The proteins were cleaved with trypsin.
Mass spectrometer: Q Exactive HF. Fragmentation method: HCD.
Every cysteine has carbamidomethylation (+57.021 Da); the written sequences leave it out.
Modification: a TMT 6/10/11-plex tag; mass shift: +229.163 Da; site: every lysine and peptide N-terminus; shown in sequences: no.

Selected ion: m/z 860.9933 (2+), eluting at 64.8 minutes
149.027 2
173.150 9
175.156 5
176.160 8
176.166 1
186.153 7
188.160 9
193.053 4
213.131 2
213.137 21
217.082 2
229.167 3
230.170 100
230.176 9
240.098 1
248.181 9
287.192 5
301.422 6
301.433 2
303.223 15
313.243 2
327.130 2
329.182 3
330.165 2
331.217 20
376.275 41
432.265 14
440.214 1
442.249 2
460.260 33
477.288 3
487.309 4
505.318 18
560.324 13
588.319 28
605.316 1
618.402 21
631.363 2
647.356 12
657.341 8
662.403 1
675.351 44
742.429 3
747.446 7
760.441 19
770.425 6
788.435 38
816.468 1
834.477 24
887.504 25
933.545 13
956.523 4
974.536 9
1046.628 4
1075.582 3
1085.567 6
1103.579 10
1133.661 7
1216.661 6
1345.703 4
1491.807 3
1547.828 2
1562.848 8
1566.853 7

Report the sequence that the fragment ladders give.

The neutral mass is 1719.972 Da for the 2+ precursor at m/z 860.9933.

y ladder from the C-terminus, baseline water + proton = 19.018:
y1 376.275: +357.257 = K(+229.16)
y2 505.318: +129.043 = E
y3 618.402: +113.084 = L/I
y4 747.446: +129.044 = E
y5 834.477: +87.031 = S
y6 933.545: +99.068 = V
y7 1046.628: +113.083 = L/I
y8 1133.661: +87.033 = S
Subtracting the last y ion from MH+: 587.32 = unidentified residues

b ladder (N-terminus first), start = proton (1.007):
b1 331.217: +330.210 = T with the terminal +229.16
b2 460.260: +129.043 = E
b3 588.319: +128.059 = Q
b4 675.351: +87.032 = S
b5 788.435: +113.084 = L/I
b6 887.504: +99.069 = V
b7 974.536: +87.032 = S
b8 1103.579: +129.043 = E
b9 1216.661: +113.082 = L/I
b10 1345.703: +129.042 = E
From the last b ion up to MH+ less water: 357.27 = K(+229.16)

The peptide comes out as TEQSLVSELEK, calculated mass 1719.966 Da. Note that the steps do not separate L from I.

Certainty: 99%
What each peak is: 217.082: int SE, 230.170: cleaved tag, 303.223: a1, 329.182: int QSL, 330.165: int SEL, 331.217: b1, 376.275: y1, 432.265: a2, 442.249: b2-H2O, 460.260: b2, 487.309: y2-H2O, 505.318: y2, 560.324: a3, 588.319: b3, 618.402: y3, 631.363: y9^2, 647.356: a4, 657.341: b4-H2O, 675.351: b4, 747.446: y4, 760.441: a5, 770.425: b5-H2O, 788.435: b5, 816.468: y5-H2O, 834.477: y5, 887.504: b6, 933.545: y6, 956.523: b7-H2O, 974.536: b7, 1046.628: y7, 1075.582: a8, 1085.567: b8-H2O, 1103.579: b8, 1133.661: y8, 1216.661: b9, 1345.703: b10